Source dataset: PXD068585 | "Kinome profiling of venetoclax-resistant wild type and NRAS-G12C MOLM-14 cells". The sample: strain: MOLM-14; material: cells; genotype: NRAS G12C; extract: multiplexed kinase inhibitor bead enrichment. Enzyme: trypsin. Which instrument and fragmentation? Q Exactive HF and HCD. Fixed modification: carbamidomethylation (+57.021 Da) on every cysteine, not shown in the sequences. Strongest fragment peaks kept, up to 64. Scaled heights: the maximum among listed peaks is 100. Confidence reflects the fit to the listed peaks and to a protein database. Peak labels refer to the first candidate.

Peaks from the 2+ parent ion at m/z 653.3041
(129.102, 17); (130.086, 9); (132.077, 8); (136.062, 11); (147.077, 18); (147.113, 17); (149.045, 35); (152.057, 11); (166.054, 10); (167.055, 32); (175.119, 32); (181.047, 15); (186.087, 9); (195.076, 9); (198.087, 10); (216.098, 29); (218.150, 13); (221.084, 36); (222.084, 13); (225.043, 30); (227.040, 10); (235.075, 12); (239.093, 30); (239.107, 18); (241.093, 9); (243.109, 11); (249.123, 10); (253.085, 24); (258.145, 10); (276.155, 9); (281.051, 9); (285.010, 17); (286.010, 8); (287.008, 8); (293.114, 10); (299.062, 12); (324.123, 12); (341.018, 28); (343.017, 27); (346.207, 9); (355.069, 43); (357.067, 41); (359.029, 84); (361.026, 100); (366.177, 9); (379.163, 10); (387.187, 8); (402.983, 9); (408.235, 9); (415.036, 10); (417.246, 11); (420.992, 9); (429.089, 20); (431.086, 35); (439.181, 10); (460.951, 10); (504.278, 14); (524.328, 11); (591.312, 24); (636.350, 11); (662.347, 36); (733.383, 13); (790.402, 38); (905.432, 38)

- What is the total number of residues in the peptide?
  It contains 16 residues.

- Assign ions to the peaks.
  m/z 790.402: y10
m/z 905.432: y11
m/z 662.347: y8
m/z 216.098: b3
m/z 591.312: y7
m/z 129.102: y1-H2O
m/z 147.113: y1
m/z 504.278: y6
m/z 733.383: y9
m/z 218.150: y2
m/z 243.109: int. GGQ
m/z 417.246: y5
m/z 198.087: b3-H2O
m/z 130.086: y1-NH3
m/z 346.207: y4

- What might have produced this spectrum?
  * ASGGQDGAASSAGAAK, 99%

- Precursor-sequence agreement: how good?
  That is an error of -1.5 ppm, since the calculated m/z is 653.3051.